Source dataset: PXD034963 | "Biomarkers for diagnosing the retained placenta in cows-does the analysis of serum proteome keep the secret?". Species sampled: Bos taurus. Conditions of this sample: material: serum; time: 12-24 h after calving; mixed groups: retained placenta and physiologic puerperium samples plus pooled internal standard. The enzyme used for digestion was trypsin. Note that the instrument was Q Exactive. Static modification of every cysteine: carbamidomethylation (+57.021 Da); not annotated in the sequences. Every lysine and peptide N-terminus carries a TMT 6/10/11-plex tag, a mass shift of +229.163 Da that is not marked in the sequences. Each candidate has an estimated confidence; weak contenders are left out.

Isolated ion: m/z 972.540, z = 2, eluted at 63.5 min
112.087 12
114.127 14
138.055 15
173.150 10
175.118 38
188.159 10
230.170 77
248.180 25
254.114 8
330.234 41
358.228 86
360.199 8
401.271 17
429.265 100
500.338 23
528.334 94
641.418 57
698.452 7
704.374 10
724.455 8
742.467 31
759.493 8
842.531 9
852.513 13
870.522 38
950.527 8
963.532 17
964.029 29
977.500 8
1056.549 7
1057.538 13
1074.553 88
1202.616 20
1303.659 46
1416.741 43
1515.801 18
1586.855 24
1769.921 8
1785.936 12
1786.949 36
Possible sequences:
1. QAVLTQPSSVSGSLGQR	99%
Mods: only the fixed ones
Elemental formula: C79[13C]4H143N24[15N]O28
Monoisotopic mass: 1943.0639 Da
Matched intensity: 85%
Cleavages seen: 10 of 16
Labelled peaks: 112.09 (imm(R-NH3)), 175.12 (y1), 230.17 (intact tag), 330.23 (a1), 358.23 (b1), 360.20 (y3), 401.27 (a2), 429.27 (b2), 500.34 (a3), 528.33 (b3), 641.42 (b4), 704.37 (y7), 724.46 (b5-H2O), 742.47 (b5), 842.53 (a6), 852.51 (b6-H2O), 870.52 (b6), 963.53 (parent-H2O++), 964.03 (parent-NH3++), 977.50 (y10), 1056.55 (y11-H2O), 1074.55 (y11), 1202.62 (y12), 1303.66 (y13), 1416.74 (y14), 1515.80 (y15), 1586.86 (y16)